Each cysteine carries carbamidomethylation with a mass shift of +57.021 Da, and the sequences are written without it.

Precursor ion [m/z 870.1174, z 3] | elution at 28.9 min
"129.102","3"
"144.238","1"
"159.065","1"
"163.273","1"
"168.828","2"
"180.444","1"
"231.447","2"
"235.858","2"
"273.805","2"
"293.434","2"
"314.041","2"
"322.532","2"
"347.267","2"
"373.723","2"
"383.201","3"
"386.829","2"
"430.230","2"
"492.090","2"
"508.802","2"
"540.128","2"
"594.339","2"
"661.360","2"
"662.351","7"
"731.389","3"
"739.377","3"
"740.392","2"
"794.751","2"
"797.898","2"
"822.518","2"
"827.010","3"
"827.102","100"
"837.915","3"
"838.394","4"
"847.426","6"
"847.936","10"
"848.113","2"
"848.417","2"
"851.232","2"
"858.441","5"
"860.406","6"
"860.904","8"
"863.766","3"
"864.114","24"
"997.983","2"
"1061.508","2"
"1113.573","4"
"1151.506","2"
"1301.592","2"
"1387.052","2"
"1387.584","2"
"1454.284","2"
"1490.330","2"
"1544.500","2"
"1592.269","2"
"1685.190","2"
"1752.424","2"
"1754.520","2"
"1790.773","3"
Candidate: EPRPSYGKLQEPWGRPQEGQLR
Confidence in the match: 60%
Other possibilities: none of these (40%)
Neutral mass: 2607.330 Da
Fragment matches: b3 (383.20) | y11++ (662.35) | y20+++ (794.75) | y21+++ (827.10) | y14++ (847.43) | p-H2O+++ (864.11) | y19++ (1113.57)

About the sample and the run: Experimental condition: run type: standard. Spectra were acquired by HCD fragmentation. No biological sample was used; the peptides were synthesised.